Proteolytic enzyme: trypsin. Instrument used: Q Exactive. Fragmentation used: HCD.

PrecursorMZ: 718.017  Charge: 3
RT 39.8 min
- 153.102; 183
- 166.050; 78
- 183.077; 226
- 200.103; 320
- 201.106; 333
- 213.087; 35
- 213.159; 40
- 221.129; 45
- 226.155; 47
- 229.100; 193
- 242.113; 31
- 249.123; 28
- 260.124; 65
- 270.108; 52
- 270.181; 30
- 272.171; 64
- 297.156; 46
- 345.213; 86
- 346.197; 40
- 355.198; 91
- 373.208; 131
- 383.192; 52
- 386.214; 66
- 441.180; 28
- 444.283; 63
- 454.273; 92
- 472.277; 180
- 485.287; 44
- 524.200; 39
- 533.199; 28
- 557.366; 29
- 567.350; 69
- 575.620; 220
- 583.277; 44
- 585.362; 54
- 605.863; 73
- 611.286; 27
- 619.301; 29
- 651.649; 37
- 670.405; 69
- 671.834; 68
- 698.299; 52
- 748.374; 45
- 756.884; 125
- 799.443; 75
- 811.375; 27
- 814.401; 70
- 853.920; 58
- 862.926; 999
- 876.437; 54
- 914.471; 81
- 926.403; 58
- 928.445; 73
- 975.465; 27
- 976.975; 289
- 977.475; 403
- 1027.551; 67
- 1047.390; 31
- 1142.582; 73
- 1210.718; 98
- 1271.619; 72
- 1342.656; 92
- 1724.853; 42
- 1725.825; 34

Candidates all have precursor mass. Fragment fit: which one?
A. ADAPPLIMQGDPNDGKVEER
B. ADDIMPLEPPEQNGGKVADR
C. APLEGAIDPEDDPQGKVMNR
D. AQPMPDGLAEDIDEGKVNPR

Candidate D: AQPMPDGLAEDIDEGKVNPR. b and y ions matched in the spectrum: 0 for A, 0 for B, 0 for C and 19 for D.

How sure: secure
Interpreted peaks: 862.926 (y(16) 2+), 977.475 (y(18) 2+ iso1), 201.106 (int. PM-CO), 200.103 (b(2)), 976.975 (y(18) 2+), 183.077 (b(2)-NH3), 229.100 (int. PM), 756.884 (y(14) 2+), 1342.656 (y(12)), 914.471 (y(8)), 799.443 (y(7)), 1142.582 (y(10)), 928.445 (y(17) 2+), 1271.619 (y(11)), 814.401 (y(15) 2+), 670.405 (y(6)), 671.834 (y(12) 2+), 1027.551 (y(9)), 386.214 (y(3)), 272.171 (y(2)), 853.920 (y(16)-H2O 2+), 383.192 (int. PDGL), 270.108 (int. PDG), 297.156 (b(3)), 748.374 (y(14)-NH3 2+), 485.287 (y(4)), 1724.853 (y(16)), 651.649 (y(18) 3+), 213.087 (int. PD), 619.301 (y(17) 3+), 441.180 (int. PMPD), 611.286 (int. PMPDGL)